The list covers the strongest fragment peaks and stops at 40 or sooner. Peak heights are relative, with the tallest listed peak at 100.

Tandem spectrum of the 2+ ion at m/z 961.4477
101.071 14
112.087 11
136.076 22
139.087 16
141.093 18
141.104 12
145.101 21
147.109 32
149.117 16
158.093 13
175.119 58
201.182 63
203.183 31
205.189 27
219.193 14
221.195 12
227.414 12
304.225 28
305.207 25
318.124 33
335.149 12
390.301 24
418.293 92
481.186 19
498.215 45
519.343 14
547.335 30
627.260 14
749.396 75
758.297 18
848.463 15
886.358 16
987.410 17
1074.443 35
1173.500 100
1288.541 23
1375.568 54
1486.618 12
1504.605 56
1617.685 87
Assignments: {"y1 +R": 175.119, "y2 +C[Carbamidomethyl]": 335.149, "y3 +Y": 498.215, "y4 +E": 627.260, "y5 +M": 758.297, "y6 +Q": 886.358, "y7 +T": 987.410, "y8 +S": 1074.443, "y9 +V": 1173.500, "y10 +D": 1288.541, "y11 +S": 1375.568, "y12 +E": 1504.605, "b1 +[iTRAQ8plex]-L": 418.293, "b2 +E": 547.335, "b4 +SD": 749.396, "b5 +V": 848.463, "y1-NH3": 158.093, "y2-NH3": 318.124, "y3-NH3": 481.186, "y12-H2O": 1486.618, "a1": 390.301, "a2": 519.343, "imm Q": 101.071, "imm R-NH3": 112.087, "imm Y": 136.076}
Putative peptide: [iTRAQ8plex]-LESDVSTQMEYC[Carbamidomethyl]R - 99%
Theoretical neutral mass: 1920.8864 Da; Error: -2.9 ppm; From protein: Fibrinogen beta chain (FGB, A0A452ENA3); Residues: 215-227; Observed mass: 1920.881 Da

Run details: The sample under study is from Capra hircus. The sample: strain: Anhui white goat; material: ovary; itraq mix: prepubertal and pubertal ovaries. Enzyme: trypsin. Measured on Q Exactive HF.